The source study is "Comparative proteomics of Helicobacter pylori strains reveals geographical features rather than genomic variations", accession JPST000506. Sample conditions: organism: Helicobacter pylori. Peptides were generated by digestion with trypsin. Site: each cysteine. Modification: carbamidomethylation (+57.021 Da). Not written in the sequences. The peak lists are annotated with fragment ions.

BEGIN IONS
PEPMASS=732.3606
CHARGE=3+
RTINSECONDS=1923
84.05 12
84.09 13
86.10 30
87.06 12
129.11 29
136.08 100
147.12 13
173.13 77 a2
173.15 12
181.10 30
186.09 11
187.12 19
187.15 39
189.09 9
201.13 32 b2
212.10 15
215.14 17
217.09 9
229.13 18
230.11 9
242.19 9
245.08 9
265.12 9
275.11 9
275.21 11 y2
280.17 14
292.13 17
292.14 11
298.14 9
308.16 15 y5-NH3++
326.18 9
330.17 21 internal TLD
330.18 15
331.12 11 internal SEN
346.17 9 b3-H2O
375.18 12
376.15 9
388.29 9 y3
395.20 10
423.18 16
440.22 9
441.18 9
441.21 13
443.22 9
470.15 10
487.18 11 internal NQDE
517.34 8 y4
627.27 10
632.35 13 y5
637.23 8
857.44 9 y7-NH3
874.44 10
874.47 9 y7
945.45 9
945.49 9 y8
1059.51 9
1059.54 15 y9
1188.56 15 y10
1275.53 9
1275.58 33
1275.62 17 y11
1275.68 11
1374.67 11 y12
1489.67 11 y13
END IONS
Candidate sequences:
* SLYQTLDVSENANQDEIKK - 99%
Theoretical neutral mass: 2194.0754 Da; Share of listed intensity explained: 31%; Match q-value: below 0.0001; Source protein: DnaJ domain-containing protein (HGK51_02150, A0ABD7CBY8); Taxon: Helicobacter pylori; Measured neutral mass: 2194.060 Da